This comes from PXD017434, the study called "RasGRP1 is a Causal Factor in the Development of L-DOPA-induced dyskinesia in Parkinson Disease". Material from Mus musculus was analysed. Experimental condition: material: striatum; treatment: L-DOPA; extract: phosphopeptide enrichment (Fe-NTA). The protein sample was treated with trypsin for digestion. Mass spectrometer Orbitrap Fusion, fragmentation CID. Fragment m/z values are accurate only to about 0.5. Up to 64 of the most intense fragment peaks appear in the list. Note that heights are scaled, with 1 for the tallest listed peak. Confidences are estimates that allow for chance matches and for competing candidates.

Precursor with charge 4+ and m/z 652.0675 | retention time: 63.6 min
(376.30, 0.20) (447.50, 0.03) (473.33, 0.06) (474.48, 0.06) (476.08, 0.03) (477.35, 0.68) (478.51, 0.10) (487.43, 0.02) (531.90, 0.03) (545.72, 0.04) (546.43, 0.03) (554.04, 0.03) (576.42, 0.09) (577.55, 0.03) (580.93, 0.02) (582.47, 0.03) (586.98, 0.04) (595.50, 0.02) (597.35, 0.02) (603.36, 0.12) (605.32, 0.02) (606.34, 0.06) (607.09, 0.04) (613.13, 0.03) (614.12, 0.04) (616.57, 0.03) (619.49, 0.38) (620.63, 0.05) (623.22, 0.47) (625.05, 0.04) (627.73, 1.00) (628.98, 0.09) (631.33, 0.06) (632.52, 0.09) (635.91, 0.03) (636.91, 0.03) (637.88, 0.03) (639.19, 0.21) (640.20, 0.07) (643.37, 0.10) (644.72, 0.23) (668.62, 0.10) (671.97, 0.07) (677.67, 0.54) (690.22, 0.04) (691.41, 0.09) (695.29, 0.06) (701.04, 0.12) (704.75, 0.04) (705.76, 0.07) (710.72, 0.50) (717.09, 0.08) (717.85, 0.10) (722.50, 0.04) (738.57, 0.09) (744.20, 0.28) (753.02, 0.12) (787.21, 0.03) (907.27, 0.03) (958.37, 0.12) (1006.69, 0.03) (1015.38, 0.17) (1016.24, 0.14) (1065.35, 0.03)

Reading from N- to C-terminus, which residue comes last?
Lysine (K).

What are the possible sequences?
(+229.16)-EDTDQEEK(+229.16)AS(+79.97)NEDVTK(+229.16)
Assignment confidence: near certain, 98%

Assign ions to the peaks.
ion	m/z
y1	376.30
y2	477.35
y2 13C	478.51
y3	576.42
y3 13C	577.55
y8++	586.98
parent-H3PO4++++	627.73
y13+++	677.67
b4	690.22
y4	691.41
b8++	717.85
b9++	753.02
y12++ or b12++	958.37
b13++	1015.38

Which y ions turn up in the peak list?
y1, y2, y3, y4, y8 and y13.